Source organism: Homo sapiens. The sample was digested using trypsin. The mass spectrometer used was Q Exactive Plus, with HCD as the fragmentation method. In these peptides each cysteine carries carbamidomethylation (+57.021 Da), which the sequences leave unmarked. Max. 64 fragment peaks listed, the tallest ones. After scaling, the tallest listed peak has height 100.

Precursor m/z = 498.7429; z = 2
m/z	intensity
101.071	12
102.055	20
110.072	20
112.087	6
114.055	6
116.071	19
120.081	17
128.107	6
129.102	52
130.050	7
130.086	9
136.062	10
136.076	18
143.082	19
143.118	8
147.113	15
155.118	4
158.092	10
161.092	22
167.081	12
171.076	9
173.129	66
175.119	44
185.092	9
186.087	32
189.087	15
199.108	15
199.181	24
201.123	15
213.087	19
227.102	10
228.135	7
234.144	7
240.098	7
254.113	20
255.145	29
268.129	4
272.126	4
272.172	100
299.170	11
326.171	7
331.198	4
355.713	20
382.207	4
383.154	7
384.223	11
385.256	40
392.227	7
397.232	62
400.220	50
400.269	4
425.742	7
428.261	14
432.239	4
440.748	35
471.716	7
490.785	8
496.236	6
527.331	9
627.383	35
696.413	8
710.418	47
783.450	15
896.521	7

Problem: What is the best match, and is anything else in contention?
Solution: STT(+79.97)ELLPR
Estimated confidence: firm

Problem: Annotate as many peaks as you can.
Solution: 175.12 is y1 | 272.17 is y2 | 385.26 is y3 | 627.38 is y5 | 189.09 is b2 | 158.09 is y1-NH3 | 255.15 is y2-NH3 | 710.42 is y6-H3PO4 | 355.71 is y6-H3PO4 2+ | 171.08 is b2-H2O | 272.13 is b3-H3PO4 | 161.09 is a2 | 102.06 is immonium E | 112.09 is immonium R-NH3

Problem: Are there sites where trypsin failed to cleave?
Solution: None.

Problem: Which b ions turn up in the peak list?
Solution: b2.

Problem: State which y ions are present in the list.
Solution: y1, y2, y3 and y5.